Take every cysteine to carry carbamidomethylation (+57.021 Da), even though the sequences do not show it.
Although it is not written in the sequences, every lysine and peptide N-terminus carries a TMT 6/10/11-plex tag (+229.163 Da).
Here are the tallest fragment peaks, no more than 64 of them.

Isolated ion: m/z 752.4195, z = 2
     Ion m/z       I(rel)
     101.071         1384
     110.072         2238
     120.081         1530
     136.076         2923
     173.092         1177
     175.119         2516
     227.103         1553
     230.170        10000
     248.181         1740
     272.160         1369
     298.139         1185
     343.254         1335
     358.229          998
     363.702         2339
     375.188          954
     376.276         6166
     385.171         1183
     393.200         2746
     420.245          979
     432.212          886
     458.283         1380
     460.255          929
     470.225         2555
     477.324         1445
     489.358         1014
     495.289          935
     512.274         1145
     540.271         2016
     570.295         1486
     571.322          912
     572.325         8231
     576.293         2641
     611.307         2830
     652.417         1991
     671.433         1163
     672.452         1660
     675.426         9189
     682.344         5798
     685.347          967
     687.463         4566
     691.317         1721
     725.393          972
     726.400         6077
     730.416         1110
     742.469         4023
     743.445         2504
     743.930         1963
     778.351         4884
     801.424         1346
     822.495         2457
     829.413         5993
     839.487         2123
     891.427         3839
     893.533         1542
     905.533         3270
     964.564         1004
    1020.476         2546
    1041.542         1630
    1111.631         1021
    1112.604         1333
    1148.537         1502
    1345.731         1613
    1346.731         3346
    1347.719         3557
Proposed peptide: M[Dioxidation]FAAFPTTK (confidence 90%)
PTMs: dioxidation on M1
Precursor mass error: +2.4 ppm
Backbone bonds with an ion: 7 of 8
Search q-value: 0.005
Peak identities:
- imm F, 120.08
- intact tag, 230.17
- y1, 376.28
- b1, 393.20
- y2, 477.32
- a2, 512.27
- b2, 540.27
- b3, 611.31
- y4, 675.43
- b4, 682.34
- y5, 822.50
- b5, 829.41
- y6, 893.53
- y7, 964.56
- y8, 1111.63

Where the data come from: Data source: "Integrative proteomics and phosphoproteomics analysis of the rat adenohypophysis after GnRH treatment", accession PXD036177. Sample species: Rattus norvegicus. Experimental condition: material: adenohypophysis; multiplexed conditions: negative control and GnRH (gonadorelin) treated. The proteins underwent trypsin digestion. Note that the data were acquired on Q Exactive HF with HCD fragmentation.